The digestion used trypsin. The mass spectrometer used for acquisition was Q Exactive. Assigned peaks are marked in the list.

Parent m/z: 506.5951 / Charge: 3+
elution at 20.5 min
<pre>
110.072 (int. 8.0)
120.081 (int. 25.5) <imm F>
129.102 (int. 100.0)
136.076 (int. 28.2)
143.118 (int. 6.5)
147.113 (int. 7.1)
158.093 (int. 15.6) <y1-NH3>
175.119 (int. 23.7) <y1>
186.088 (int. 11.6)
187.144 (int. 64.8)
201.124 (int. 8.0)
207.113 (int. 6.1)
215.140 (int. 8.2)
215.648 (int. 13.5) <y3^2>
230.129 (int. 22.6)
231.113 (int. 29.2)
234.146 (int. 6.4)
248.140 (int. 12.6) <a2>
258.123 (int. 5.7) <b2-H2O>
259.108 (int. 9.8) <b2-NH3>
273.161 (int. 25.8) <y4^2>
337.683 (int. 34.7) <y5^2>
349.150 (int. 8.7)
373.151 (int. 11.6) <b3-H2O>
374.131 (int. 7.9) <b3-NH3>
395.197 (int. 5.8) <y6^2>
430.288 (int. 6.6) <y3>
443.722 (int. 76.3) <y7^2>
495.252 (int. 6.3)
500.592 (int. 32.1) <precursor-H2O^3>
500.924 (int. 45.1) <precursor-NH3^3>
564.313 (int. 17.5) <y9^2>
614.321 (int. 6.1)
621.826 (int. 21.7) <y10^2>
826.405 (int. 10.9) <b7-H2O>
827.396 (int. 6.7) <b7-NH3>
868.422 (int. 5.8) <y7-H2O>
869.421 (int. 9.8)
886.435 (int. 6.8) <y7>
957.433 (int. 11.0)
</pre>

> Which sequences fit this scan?
QFDLKPDEDRVR (confidence 99%)

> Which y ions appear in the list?
y1, y3, y4, y5, y6, y7, y9 and y10.

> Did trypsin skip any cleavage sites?
Number missed: 1, directly after R10.